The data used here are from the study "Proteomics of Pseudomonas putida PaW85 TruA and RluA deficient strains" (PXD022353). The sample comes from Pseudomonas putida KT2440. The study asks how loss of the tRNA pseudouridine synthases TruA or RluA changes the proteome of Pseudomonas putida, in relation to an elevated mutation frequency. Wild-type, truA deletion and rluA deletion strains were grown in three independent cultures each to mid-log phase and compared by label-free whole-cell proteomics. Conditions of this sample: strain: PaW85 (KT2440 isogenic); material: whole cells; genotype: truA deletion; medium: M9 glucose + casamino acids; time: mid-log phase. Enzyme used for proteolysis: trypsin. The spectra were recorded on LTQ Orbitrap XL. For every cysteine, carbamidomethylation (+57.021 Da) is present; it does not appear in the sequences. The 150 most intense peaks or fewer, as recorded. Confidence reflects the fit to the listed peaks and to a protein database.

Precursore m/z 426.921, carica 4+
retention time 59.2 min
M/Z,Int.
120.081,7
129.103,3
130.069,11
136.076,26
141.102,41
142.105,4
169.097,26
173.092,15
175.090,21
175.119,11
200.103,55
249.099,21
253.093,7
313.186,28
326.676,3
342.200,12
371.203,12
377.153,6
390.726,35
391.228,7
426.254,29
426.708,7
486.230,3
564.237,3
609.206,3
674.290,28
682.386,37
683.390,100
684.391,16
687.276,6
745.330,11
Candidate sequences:
- MAEMDHGGMAGMDHSK - good
Modified residues: none
Formula: C66H105N21O24S4
Theoretical neutral mass: 1703.6524 Da
Intensity explained: 15%
Cleavages seen: 6 of 15
Protein: Copper resistance protein A (copA-II, Q88C03)
Residues: 441-456
Species: Pseudomonas putida
Observed mass: 1703.655 Da
Order not shown by the fragments: M1-E3, M4-D5, H6-M9, G11-M12, H14-K16
Marked peaks: 129.103 -> y1-H2O | 175.090 -> a2 | 371.203 -> y3 | 486.230 -> y4 | 564.237 -> y11++ | 674.290 -> y6 | 687.276 -> y13++ | 745.330 -> y7